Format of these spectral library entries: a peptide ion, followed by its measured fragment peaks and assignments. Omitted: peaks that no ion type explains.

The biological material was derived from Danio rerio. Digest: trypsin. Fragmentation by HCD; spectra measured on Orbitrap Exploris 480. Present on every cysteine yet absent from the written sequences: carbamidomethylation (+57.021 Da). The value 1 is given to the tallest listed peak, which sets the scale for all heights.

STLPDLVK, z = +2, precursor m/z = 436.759
mass=571.346, int=1.00, ion=y5
mass=326.171, int=0.39, ion=int(LPD)
mass=684.428, int=0.35, ion=y6
mass=161.092, int=0.27, ion=a2
mass=189.087, int=0.23, ion=b2
mass=129.103, int=0.21, ion=y1-H2O
mass=147.113, int=0.17, ion=y1
mass=425.241, int=0.15, ion=int(PDLV)
mass=171.077, int=0.14, ion=b2-H2O
mass=284.162, int=0.14, ion=b3-H2O
mass=359.266, int=0.12, ion=y3
mass=286.177, int=0.09, ion=y5^2
mass=130.087, int=0.09, ion=y1-NH3
Match confidence: 98%

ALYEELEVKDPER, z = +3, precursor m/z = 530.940
mass=157.134, int=1.00, ion=a2
mass=401.214, int=0.99, ion=y3
mass=136.076, int=0.74, ion=imm Y
mass=703.844, int=0.54, ion=y11^2
mass=872.452, int=0.35, ion=y7
mass=644.334, int=0.33, ion=y5
mass=622.315, int=0.31, ion=y10^2
mass=185.128, int=0.26, ion=b2
mass=516.239, int=0.24, ion=y4
mass=743.406, int=0.24, ion=y6
mass=175.119, int=0.22, ion=y1
mass=422.154, int=0.19, ion=int(YEE)
mass=557.789, int=0.19, ion=y9^2
mass=985.531, int=0.18, ion=y8
Match confidence: 99%

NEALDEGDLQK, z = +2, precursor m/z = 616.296
mass=244.093, int=1.00, ion=b2
mass=804.373, int=0.81, ion=y7
mass=988.498, int=0.79, ion=y9
mass=216.098, int=0.64, ion=a2
mass=917.460, int=0.64, ion=y8
mass=315.130, int=0.57, ion=b3
mass=287.135, int=0.40, ion=a3
mass=689.349, int=0.37, ion=y6
mass=560.306, int=0.27, ion=y5
mass=414.201, int=0.27, ion=int(GDLQ)
mass=226.082, int=0.26, ion=b2-H2O
mass=129.102, int=0.24, ion=y1-H2O
mass=147.113, int=0.16, ion=y1
mass=388.260, int=0.16, ion=y3
Match confidence: 99%